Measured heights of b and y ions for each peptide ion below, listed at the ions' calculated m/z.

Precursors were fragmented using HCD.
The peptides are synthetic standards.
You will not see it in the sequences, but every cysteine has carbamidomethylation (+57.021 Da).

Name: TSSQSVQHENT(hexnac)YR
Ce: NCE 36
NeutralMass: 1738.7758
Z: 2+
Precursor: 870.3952
{175.1190, 33} "y1"
{189.0870, 42} "b2"
{885.3948, 34} "y5"
{1022.4537, 100} "y6"
{1150.5123, 82} "y7"
{1249.5808, 29} "y8"
{1336.6128, 80} "y9"

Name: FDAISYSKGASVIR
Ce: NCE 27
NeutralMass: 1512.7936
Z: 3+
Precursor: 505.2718
{175.1190, 3} "y1"
{263.1026, 43} "b2"
{288.2030, 1} "y2"
{334.1397, 25} "b3"
{365.7321, 3} "y7(2+)"
{409.2481, 8} "y8(2+)"
{447.2238, 2} "b4"
{474.3035, 4} "y4"
{490.7798, 12} "y9(2+)"
{534.2958, 83} "y10(2+)"
{545.3406, 2} "y5"
{590.8379, 37} "y11(2+)"
{602.3621, 17} "y6"
{626.3564, 100} "y12(2+)"
{683.8699, 61} "y13(2+)"
{730.4570, 4} "y7"
{817.4890, 7} "y8"
{980.5524, 2} "y9"
{1067.5844, 4} "y10"

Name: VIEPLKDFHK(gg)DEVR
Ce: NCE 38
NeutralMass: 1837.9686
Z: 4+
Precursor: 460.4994
{175.1190, 42} "y1"
{213.1598, 14} "b2"
{274.1874, 71} "y2"
{342.2024, 2} "b3"
{403.2299, 47} "y3"
{429.8862, 3} "y9(3+)"
{449.2305, 47} "y6(2+)"
{467.5809, 3} "y10(3+)"
{499.9318, 30} "y11(3+)"
{518.2569, 82} "y4"
{522.7647, 40} "y7(2+)"
{580.2782, 32} "y8(2+)"
{644.3256, 100} "y9(2+)"
{700.8677, 57} "y10(2+)"
{749.3940, 61} "y11(2+)"
{760.3948, 94} "y5"
{783.4016, 3} "b12(2+)"
{813.9153, 3} "y12(2+)"
{897.4537, 43} "y6"
{1044.5221, 38} "y7"
{1159.5491, 44} "y8"
{1287.6440, 15} "y9"
{1400.7280, 4} "y10"

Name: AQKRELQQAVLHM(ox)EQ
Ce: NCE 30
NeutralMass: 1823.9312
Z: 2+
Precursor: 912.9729
{147.0764, 7} "y1"
{200.1030, 5} "b2"
{423.1544, 34} "y3"
{484.2990, 7} "b4"
{527.2936, 7} "b9(2+)"
{560.2133, 68} "y4"
{576.8278, 16} "b10(2+)"
{613.3416, 9} "b5"
{633.3699, 25} "b11(2+)"
{673.2974, 41} "y5"
{701.8993, 100} "b12(2+)"
{726.4257, 7} "b6"
{772.3658, 9} "y6"
{775.4170, 41} "b13(2+)"
{839.9383, 64} "b14(2+)"
{843.4029, 7} "y7"
{854.4843, 18} "b7"
{877.4543, 7} "y14(2+)"
{982.5428, 16} "b8"
{1053.5800, 27} "b9"
{1152.6484, 80} "b10"
{1265.7324, 98} "b11"
{1402.7914, 25} "b12"

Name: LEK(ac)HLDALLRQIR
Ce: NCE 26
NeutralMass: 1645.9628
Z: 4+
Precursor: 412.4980
{175.1190, 6} "y1"
{243.1339, 7} "b2"
{275.6528, 6} "b4(2+)"
{343.2270, 3} "y5(2+)"
{366.5645, 2} "y9(3+)"
{389.7083, 3} "b6(2+)"
{399.7690, 5} "y6(2+)"
{412.2508, 41} "y10(3+)"
{413.2395, 4} "b3"
{416.2616, 2} "y3"
{435.2876, 54} "y7(2+)"
{468.9526, 100} "y11(3+)"
{492.8011, 66} "y8(2+)"
{511.9669, 72} "y12(3+)"
{549.3431, 68} "y9(2+)"
{617.8726, 80} "y10(2+)"
{702.9254, 2} "y11(2+)"
{849.4465, 2} "b7"

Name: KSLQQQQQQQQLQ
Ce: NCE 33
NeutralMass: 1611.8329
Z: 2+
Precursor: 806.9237
{147.0764, 100} "y1"
{216.1343, 7} "b2"
{260.1605, 84} "y2"
{329.2183, 14} "b3"
{357.2007, 3} "b6(2+)"
{388.2191, 13} "y3"
{421.2299, 9} "b7(2+)"
{457.2769, 21} "b4"
{485.2592, 18} "b8(2+)"
{516.2776, 7} "y4"
{549.2885, 29} "b9(2+)"
{585.3355, 26} "b5"
{613.3178, 41} "b10(2+)"
{644.3362, 4} "y5"
{677.3471, 34} "b11(2+)"
{713.3940, 30} "b6"
{733.8892, 12} "b12(2+)"
{772.3948, 3} "y6"
{841.4526, 37} "b7"
{900.4534, 2} "y7"
{969.5112, 36} "b8"
{1097.5698, 32} "b9"
{1225.6284, 22} "b10"
{1353.6870, 10} "b11"
{1466.7710, 1} "b12"